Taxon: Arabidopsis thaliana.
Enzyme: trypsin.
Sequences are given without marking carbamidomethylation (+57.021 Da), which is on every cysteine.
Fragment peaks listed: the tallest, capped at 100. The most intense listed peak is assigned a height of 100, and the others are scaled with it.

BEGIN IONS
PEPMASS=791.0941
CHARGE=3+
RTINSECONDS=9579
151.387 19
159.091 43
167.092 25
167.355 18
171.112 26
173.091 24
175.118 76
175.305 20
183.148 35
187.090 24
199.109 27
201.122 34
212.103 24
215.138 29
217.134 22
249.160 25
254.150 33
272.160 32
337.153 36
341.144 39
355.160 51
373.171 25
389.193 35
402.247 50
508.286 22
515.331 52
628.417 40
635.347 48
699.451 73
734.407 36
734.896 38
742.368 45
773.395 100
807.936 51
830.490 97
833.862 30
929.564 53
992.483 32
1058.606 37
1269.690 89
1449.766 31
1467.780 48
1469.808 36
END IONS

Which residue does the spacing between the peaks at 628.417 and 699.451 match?
A difference of 71.034 is observed; it matches alanine (A), residue mass 71.037.

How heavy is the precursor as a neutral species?
The neutral mass is 2370.260 Da, from (m/z − 1.00728) × 3.

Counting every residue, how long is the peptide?
Its length is 22 residues.

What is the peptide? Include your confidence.
EAATITAVFPTPNEVMAILVQR
Match probability: 0.99

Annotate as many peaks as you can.
830.490 = y7; 1269.690 = y11; 175.118 = y1; 699.451 = y6; 929.564 = y8; 515.331 = y4; 807.936 = y14++; 355.160 = b4-H2O; 402.247 = y3; 1467.780 = y13; 635.347 = y11++; 628.417 = y5; 341.144 = int. PNE; 1058.606 = y9; 734.407 = y13++; 254.150 = int. TAV-H2O; 272.160 = int. TAV; 1449.766 = y13-H2O; 215.138 = int. TI; 199.109 = int. PT; 171.112 = int. AV; 373.171 = b4; 212.103 = int. PN; 173.091 = a2